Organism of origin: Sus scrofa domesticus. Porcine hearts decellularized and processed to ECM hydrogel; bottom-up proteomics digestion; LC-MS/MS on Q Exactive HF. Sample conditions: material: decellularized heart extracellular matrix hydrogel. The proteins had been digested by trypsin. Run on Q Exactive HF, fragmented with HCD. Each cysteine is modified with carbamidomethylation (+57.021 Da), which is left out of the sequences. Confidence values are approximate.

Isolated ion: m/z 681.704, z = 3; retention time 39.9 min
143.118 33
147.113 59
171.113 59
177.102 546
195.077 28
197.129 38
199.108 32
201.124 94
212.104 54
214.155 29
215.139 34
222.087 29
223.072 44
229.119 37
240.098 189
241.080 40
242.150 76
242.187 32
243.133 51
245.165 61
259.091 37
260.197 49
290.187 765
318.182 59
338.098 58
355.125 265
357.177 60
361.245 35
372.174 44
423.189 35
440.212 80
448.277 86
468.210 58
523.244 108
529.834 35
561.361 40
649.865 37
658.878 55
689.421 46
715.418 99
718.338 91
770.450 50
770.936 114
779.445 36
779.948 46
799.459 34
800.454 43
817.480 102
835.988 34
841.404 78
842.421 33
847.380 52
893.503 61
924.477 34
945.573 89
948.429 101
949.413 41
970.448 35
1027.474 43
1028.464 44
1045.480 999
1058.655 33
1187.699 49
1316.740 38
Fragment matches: y(1) at 147.113; y(2) at 260.197; y(3) at 361.245; y(4) at 448.277; y(5) at 561.361; y(6) at 689.421; y(7) at 817.480; y(8) at 945.573; y(9) at 1058.655; y(9)(2+) at 529.834; y(10) at 1187.699; y(11) at 1316.740; y(11)(2+) at 658.878; y(12)(2+) at 715.418; y(13)(2+) at 779.445; y(14)(2+) at 835.988; y(15)(2+) at 893.503; y(2)-H2O at 242.187; y(7)-NH3 at 800.454; y(11)-H2O(2+) at 649.865; y(13)-NH3(2+) at 770.936; b(2)-H2O at 240.098; b(2)-NH3 at 241.080; b(3)-H2O at 355.125; b(4)-H2O at 468.210; internal QDL at 357.177; y(13)(2+) M+1 at 779.948
Leading candidate: EQDLQLEELKQQISTLK (99%)
Mods: none
Monoisotopic mass: 2042.0895 Da
Explained intensity: 31%
Cleavages seen: 15 of 16
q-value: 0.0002
Observed mass: 2042.090 Da